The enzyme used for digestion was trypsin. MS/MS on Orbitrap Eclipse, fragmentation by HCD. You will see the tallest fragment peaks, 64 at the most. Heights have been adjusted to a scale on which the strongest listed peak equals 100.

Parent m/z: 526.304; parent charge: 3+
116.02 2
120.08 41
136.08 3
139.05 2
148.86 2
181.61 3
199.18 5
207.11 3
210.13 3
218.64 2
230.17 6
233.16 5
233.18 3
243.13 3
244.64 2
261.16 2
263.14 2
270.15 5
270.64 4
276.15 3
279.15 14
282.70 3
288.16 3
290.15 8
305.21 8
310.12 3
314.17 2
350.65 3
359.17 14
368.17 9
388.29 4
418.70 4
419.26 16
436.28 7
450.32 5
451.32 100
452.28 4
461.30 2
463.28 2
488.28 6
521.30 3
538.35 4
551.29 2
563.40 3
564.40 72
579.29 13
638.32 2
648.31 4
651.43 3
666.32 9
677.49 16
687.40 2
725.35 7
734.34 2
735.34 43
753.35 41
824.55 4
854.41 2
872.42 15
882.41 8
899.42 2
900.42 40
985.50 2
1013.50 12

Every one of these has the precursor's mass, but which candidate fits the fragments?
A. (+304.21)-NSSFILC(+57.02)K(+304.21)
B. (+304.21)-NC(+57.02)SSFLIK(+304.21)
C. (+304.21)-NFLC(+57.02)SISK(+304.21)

Which one? B, (+304.21)-NC(+57.02)SSFLIK(+304.21). b and y ions matched: 2 for A, 11 for B and 4 for C.

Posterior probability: 99%
Peak assignments:
* 120.08 = immonium F
* 233.16 = int. FL-CO
* 261.16 = int. FL
* 282.70 = y2²⁺
* 305.21 = whole tag
* 419.26 = b1
* 451.32 = y1
* 551.29 = a2
* 564.40 = y2
* 579.29 = b2
* 638.32 = a3
* 648.31 = b3-H2O
* 666.32 = b3
* 677.49 = y3
* 725.35 = a4
* 735.34 = b4-H2O
* 753.35 = b4
* 824.55 = y4
* 872.42 = a5
* 882.41 = b5-H2O
* 900.42 = b5
* 985.50 = a6
* 1013.50 = b6